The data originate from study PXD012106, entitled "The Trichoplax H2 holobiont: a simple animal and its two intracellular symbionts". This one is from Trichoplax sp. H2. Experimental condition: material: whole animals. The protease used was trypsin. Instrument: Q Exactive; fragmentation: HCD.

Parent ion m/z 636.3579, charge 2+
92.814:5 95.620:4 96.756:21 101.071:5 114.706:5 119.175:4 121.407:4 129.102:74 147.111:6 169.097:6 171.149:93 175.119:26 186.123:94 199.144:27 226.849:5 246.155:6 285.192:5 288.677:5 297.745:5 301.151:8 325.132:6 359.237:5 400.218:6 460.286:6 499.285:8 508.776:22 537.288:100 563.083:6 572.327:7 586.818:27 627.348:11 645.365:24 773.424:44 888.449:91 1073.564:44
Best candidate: VVGKDQGQTLAR, probability 0.99
Modifications: none | Elemental formula: C53H94N18O18 | Matched intensity: 80% | Backbone bonds with an ion: 10 of 11 | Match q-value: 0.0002 | Protein match: small monomeric GTPase (TRIADDRAFT_55369, B3RUQ0) | Order not shown by the fragments: G7-Q8
Peak labels: 101.071 [Imm-Q], 171.149 [a2], 175.119 [y1], 186.123 [internal GK], 199.144 [b2], 246.155 [y2], 285.192 [internal VGK], 301.151 [internal GKD], 359.237 [y3], 400.218 [internal VGKD], 460.286 [y4], 499.285 [b5], 508.776 [y9(2+)], 537.288 [y10(2+)], 586.818 [y11(2+)], 627.348 [b6], 645.365 [y6], 773.424 [y7], 888.449 [y8], 1073.564 [y10]